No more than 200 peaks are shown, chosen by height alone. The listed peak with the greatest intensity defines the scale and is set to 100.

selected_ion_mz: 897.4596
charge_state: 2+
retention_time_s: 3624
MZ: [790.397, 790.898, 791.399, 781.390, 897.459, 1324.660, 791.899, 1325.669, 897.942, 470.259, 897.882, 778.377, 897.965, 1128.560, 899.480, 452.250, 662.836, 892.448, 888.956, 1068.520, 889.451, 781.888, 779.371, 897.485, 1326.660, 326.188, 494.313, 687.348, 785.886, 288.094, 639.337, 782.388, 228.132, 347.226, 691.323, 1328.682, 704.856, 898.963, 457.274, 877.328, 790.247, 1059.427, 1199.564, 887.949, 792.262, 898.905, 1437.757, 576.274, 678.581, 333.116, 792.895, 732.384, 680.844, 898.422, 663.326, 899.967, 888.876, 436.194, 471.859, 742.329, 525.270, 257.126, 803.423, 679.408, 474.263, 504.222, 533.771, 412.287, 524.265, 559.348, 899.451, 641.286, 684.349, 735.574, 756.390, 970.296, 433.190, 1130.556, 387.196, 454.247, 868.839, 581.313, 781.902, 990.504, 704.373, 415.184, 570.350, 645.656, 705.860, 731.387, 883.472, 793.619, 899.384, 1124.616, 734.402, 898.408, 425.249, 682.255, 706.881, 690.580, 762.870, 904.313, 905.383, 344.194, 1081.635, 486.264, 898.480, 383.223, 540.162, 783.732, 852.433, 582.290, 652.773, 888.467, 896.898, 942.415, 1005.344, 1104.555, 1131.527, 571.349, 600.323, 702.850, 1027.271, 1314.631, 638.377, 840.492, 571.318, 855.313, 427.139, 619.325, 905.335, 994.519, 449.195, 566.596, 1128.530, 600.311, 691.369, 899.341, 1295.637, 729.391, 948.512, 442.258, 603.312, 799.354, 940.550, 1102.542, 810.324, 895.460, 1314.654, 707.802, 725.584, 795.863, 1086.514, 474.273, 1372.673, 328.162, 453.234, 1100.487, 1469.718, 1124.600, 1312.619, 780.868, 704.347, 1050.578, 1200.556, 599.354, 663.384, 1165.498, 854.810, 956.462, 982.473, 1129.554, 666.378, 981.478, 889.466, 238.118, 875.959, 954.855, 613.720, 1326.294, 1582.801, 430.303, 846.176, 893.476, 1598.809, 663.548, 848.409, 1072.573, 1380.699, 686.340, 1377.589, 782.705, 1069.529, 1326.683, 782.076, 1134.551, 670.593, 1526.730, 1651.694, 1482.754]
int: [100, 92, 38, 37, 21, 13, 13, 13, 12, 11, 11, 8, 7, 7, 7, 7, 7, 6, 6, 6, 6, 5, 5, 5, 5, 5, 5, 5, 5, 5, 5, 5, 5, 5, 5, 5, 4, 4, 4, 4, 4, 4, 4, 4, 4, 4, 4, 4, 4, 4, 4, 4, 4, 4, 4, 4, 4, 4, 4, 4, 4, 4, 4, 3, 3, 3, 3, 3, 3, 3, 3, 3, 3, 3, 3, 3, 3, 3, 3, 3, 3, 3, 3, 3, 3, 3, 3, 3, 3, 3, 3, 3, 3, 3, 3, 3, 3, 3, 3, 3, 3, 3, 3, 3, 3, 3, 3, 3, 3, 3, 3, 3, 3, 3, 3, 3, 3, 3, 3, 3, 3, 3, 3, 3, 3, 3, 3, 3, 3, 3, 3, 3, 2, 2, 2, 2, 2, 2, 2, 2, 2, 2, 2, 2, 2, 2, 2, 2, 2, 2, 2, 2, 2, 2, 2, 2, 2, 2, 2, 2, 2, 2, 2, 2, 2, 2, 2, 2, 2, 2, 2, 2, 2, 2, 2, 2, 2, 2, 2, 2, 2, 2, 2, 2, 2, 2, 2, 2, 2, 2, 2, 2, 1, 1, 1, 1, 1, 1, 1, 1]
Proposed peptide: none found
Precursor neutral mass: 1792.905 Da

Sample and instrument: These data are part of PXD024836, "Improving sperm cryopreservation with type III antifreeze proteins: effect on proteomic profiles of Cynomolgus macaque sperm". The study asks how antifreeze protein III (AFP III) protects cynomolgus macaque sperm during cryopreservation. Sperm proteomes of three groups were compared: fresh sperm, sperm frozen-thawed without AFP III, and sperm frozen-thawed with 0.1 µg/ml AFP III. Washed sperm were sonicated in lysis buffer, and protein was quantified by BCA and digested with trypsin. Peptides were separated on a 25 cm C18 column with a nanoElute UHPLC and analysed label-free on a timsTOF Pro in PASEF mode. Sample conditions: organism: Macaca fascicularis; material: sperm. Protease used: trypsin. Source instrument: timsTOF Pro.